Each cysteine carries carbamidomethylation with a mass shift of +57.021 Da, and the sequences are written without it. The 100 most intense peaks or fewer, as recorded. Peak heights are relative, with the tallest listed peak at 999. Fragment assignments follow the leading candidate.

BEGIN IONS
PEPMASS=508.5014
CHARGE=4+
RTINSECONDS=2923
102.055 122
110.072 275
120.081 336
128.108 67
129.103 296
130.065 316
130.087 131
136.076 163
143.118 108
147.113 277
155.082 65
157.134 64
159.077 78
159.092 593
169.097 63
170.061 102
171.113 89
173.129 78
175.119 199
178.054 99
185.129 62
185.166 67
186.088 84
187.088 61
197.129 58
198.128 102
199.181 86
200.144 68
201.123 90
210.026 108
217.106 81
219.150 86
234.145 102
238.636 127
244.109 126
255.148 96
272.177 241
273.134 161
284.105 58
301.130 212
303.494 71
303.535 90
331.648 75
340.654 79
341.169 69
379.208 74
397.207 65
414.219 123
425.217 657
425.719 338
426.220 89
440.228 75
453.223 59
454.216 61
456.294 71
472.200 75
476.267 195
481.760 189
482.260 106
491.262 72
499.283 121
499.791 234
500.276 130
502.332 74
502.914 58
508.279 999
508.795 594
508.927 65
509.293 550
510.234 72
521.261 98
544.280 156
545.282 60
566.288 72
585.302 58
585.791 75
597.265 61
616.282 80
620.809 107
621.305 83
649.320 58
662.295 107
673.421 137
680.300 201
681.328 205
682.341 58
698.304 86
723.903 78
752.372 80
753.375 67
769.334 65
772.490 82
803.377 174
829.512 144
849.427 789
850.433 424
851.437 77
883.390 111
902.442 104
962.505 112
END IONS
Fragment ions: y1+ 147.113; y2+ 234.145; y3+ 397.207; y4+ 544.280; y5+ 681.328; y5++ 341.169; y6+ 752.372; y7+ 849.427; y7++ 425.217; y8+ 962.505; y8++ 481.760; b2+ 201.123; b5+ 510.234; b6+ 597.265; b7+ 698.304; b8+ 769.334; b9+ 883.390; y1-H2O+ 129.103; y1-NH3+ 130.087; y9-NH3++ 566.288; b7-H2O+ 680.300; b7-H2O++ 340.654; a2+ 173.129; internal PA 169.097; internal AN 186.088; internal NW-CO 273.134; internal NW 301.130; internal PAHF 453.223; Imm-H 110.072; Imm-F 120.081; Imm-Y 136.076; Imm-W 159.092; y7++ isotope 425.719; y7++ 2nd isotope 426.220; y8++ isotope 482.260; y4+ isotope 545.282; y6+ isotope 753.375; y7+ isotope 850.433; y7+ 2nd isotope 851.437
ID: LSHN[+0.9840]GSTANWLPAHFYSK, 95%
Modifications: deamidation on N4
From protein: Gfo/Idh/MocA family oxidoreductase (KB449_20865, A0ABT6TL25)
Precursor neutral mass: 2029.976 Da
Residues whose order the peaks leave open: L1-S2, H3-G5

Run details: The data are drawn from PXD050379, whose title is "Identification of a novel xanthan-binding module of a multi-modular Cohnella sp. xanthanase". Source organism: Cohnella sp. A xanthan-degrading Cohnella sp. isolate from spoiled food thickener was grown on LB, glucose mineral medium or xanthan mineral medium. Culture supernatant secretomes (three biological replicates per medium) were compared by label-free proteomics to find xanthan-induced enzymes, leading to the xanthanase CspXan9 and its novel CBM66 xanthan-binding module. Conditions of this sample: strain: 56 VKM B-36720; genome: JAZDQE000000000; material: culture supernatant (secretome); extract: in-gel tryptic digest. Digestion protease: trypsin. Spectra from Q Exactive HF, fragmentation method HCD.